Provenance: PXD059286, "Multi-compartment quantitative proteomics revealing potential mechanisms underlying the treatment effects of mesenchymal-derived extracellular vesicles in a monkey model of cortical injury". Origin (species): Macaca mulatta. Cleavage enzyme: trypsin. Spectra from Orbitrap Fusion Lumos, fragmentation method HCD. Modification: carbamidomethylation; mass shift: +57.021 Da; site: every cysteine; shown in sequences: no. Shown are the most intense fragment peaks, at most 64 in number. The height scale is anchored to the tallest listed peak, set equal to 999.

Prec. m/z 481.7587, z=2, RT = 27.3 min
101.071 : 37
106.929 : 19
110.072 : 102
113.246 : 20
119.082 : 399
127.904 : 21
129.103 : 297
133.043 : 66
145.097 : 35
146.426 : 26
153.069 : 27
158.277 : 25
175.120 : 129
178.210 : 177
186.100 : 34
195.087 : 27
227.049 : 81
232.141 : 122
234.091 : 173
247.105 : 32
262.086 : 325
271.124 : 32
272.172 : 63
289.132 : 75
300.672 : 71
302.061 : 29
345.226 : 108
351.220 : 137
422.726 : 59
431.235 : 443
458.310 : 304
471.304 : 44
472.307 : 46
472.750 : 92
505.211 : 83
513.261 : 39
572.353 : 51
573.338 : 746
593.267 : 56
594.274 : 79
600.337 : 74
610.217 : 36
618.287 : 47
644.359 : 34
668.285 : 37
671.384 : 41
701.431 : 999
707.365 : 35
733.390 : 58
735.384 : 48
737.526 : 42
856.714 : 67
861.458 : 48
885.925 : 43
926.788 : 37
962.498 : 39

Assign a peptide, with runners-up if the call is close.
TCKDLLGR - 0.99

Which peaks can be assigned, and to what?
y(6): 701.431
y(5): 573.338
y(7)^2: 431.235
b(2): 262.086
y(4): 458.310
a(2): 234.091
y(6)^2: 351.220
y(1): 175.120
y(2): 232.141
y(3): 345.226
precursor-H2O^2: 472.750
b(4): 505.211
internal CK: 289.132
Imm-C(cam): 133.043
y(7)-NH3^2: 422.726
y(7): 861.458